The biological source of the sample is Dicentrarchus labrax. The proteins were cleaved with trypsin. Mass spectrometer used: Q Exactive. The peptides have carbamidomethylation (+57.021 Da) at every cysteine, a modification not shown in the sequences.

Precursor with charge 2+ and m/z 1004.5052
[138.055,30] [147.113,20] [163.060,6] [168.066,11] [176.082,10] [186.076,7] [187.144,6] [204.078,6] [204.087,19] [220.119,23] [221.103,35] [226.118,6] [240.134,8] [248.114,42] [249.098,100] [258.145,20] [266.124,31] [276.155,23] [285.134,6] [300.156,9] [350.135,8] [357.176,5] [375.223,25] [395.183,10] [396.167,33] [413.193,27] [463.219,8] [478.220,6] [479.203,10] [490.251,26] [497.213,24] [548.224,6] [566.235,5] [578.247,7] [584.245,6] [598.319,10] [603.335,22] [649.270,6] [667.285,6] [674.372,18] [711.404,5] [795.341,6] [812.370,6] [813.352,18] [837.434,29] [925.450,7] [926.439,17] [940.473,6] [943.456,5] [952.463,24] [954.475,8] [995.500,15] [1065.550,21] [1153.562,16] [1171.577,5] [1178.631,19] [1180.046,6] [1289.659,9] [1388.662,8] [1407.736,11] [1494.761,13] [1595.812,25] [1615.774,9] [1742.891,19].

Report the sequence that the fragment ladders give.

The precursor ion at m/z 1004.5052 carries charge 2+, so its neutral mass is 2006.996 Da.

From a start of water plus a proton (19.018), the y ions read from the C-terminal end:
y1 147.113: +128.095 = K
y2 276.155: +129.042 = E
y3 375.223: +99.068 = V
y4 490.251: +115.028 = D
y5 603.335: +113.084 = L/I
y6 674.372: +71.037 = A
y7 837.434: +163.062 = Y
y8 952.463: +115.029 = D
y9 1065.550: +113.087 = L/I
y10 1178.631: +113.081 = L/I
y12 1407.736: +229.105 = perhaps Q + T (order unknown)
y13 1494.761: +87.025 = S
y14 1595.812: +101.051 = T
y15 1742.891: +147.079 = F
From the final y ion to the whole peptide (MH+): 265.11 = perhaps H + Q (order unknown)

b ladder, starting at 1.007 for a proton, read from the N-terminus:
b2 266.124: +265.117 = perhaps H + Q (order unknown)
b3 413.193: +147.069 = F
b(n) 943.456: +530.263 = an unresolved gap
b(n) 1171.577: +228.121 = perhaps D + L/I, or E + V (order unknown)

Combined: [265.117 Da]FTS[229.105 Da]LLDYALDVEK. These steps give only the mass of each gap. Any L could be I.

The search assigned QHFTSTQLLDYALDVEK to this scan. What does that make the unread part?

- QH: calculated 265.117, observed 265.117
- TQ: calculated 229.106, observed 229.105
Calculated mass 2006.995 Da; observed 2006.996 Da.

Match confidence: very high
Interpreted peaks:
mz,ion
147.113,y1
248.114,b2-H2O
249.098,b2-NH3
258.145,y2-H2O
266.124,b2
276.155,y2
285.134,internal-HF
300.156,internal-ALD
350.135,internal-DYA
375.223,y3
395.183,b3-H2O
396.167,b3-NH3
413.193,b3
463.219,internal-LDYA
490.251,y4
497.213,b4-NH3
584.245,b5-NH3
603.335,y5
674.372,y6
812.370,b7-H2O
813.352,b7-NH3
837.434,y7
925.450,b8-H2O
926.439,b8-NH3
940.473,y16++
943.456,b8
952.463,y8
995.500,precursor-H2O++
1065.550,y9
1153.562,b10-H2O
1171.577,b10
1178.631,y10
1289.659,y11-NH3
1407.736,y12
1494.761,y13
1595.812,y14
1615.774,b14-H2O
1742.891,y15